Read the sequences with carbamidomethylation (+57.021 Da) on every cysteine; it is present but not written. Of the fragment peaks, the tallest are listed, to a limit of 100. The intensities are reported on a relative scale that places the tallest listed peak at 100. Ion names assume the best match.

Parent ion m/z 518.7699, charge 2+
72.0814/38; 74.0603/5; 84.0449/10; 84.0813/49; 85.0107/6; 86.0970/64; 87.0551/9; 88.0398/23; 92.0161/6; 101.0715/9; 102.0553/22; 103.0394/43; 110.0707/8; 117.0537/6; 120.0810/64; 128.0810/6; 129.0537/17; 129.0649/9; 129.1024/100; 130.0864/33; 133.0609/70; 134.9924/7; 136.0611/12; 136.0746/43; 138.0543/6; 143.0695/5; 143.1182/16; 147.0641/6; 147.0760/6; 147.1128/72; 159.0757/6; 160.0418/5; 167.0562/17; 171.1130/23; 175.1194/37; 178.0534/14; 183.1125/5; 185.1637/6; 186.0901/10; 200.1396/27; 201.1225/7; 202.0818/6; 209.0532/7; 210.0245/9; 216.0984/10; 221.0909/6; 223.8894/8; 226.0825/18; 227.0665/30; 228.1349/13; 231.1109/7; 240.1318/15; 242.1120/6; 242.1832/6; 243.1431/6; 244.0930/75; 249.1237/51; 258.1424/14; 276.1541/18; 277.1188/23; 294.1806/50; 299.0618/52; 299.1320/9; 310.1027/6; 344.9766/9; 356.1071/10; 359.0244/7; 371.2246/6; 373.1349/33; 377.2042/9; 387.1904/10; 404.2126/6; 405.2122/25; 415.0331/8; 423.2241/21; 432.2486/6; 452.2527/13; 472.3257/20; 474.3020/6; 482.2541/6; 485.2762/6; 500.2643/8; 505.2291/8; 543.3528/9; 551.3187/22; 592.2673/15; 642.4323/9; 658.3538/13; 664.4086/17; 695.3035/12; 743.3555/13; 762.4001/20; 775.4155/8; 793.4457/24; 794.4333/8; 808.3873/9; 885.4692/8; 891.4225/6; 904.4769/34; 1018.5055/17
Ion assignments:
147.1128 → y1
294.1806 → y2
423.2241 → y3
551.3187 → y4
664.4086 → y5
793.4457 → y6
244.0930 → b2
373.1349 → b3
743.3555 → b6
129.1024 → y1-H2O
130.0864 → y1-NH3
405.2122 → y3-H2O
904.4769 → y7-NH3
452.2527 → y7-H2O++
226.0825 → b2-H2O
227.0665 → b2-NH3
356.1071 → b3-NH3
88.0398 → a1
216.0984 → a2
84.0449 → imm E-H2O
84.0813 → imm K-NH3
86.0970 → imm L/I
101.0715 → imm Q
102.0553 → imm E
120.0810 → imm F
Possible peptides:
  DQELKEFK, probability 0.99
PTMs: none
Molecular formula: C46H73N11O16
Precursor error: +1.5 ppm
Bond coverage: 6 of 7
From protein: Translation machinery-associated protein 16 (TMA16, Q08687)
Protein positions: 124-131
Organism: Saccharomyces cerevisiae
Neutral mass: 1035.525 Da

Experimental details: Organisms in this study: Chlamydomonas reinhardtii and Saccharomyces cerevisiae. The study asks how the ER membrane protein Ema19 affects the fate of mitochondrial precursor proteins that fail to be imported in yeast. Experimental condition: material: cell lysate; medium: full medium with 2% glucose; extract: GFP-Trap co-immunoprecipitation, on-bead tryptic digest. The peptides result from digestion with trypsin. Data were collected on Q Exactive HF. The peak lists were processed by MaxQuant, which moves fragments of known charge to their 1+ m/z.